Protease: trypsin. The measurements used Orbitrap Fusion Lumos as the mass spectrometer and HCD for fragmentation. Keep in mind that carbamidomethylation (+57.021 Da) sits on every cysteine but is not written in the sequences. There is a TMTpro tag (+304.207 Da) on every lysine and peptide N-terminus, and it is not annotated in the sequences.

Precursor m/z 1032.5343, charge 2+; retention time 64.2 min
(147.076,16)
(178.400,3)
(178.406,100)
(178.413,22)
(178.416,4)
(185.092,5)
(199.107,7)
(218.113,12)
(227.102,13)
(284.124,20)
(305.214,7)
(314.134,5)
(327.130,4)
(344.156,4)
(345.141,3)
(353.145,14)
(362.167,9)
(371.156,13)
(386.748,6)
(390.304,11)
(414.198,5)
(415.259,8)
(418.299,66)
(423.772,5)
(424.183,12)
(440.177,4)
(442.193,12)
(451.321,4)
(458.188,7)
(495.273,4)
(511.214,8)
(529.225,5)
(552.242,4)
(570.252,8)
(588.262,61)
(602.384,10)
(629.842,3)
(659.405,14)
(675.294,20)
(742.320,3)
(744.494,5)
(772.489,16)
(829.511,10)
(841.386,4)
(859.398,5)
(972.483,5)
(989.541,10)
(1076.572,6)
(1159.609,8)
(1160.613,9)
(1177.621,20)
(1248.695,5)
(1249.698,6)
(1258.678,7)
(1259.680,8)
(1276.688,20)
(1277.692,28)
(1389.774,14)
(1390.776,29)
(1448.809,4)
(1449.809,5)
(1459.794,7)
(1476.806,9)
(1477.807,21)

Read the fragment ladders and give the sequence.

The precursor appears at m/z 1032.5343 with charge 2+; its neutral mass is 2063.054 Da.

From the C-terminus, the y series, with water plus one proton (19.018) as its origin:
y1 147.076: +128.058 = Q
y2 218.113: +71.037 = A
y4 362.167: +144.054 = possibly G + S (order not shown)
y6 588.262: +226.095 = possibly E + P (order not shown)
y7 675.294: +87.032 = S
What is left from the last y ion to MH+: 1388.77 = an unassigned stretch

b fragments, read from the N-terminus, starting with one proton (1.007):
b1 418.299: +417.292 = L/I with the terminal +304.21
b3 602.384: +184.085 = possibly P + S (order not shown)
b4 659.405: +57.021 = G
b5 772.489: +113.084 = L/I
b6 829.511: +57.022 = G
b7 989.541: +160.030 = C(+57.02)
b8 1076.572: +87.031 = S
b9 1177.621: +101.049 = T
b10 1276.688: +99.067 = V
b11 1389.774: +113.086 = L/I
b12 1476.806: +87.032 = S

Partial sequence: L[gap 184.085]GLGCSTVLS[gap 226.095][gap 144.054]AQ. Any L could be I.

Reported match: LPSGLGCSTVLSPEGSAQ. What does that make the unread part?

Gap 184.085 -> PS (184.085)
Gap 226.095 -> PE (226.095)
Gap 144.054 -> GS (144.053)
Total: 2063.053 Da calculated, 2063.054 Da from the precursor.

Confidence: almost certain
Labelled peaks: y1 = 147.076, int PS = 185.092, int PE-CO = 199.107, y2 = 218.113, int PE = 227.102, int PEG = 284.124, intact tag = 305.214, int SPE = 314.134, y4-H2O = 344.156, y4-NH3 = 345.141, y4 = 362.167, int SPEG = 371.156, a1 = 390.304, b1 = 418.299, int PEGSA = 442.193, y6-H2O = 570.252, y6 = 588.262, b3 = 602.384, b4 = 659.405, y7 = 675.294, a5 = 744.494, b5 = 772.489, b6 = 829.511, b7 = 989.541, b8 = 1076.572, b9-H2O = 1159.609, b9-H2O iso1 = 1160.613, b9 = 1177.621, a10 = 1248.695, a10 iso1 = 1249.698, b10-H2O = 1258.678, b10-H2O iso1 = 1259.680, b10 = 1276.688, b10 iso1 = 1277.692, b11 = 1389.774, a12 = 1448.809, a12 iso1 = 1449.809, b12 = 1476.806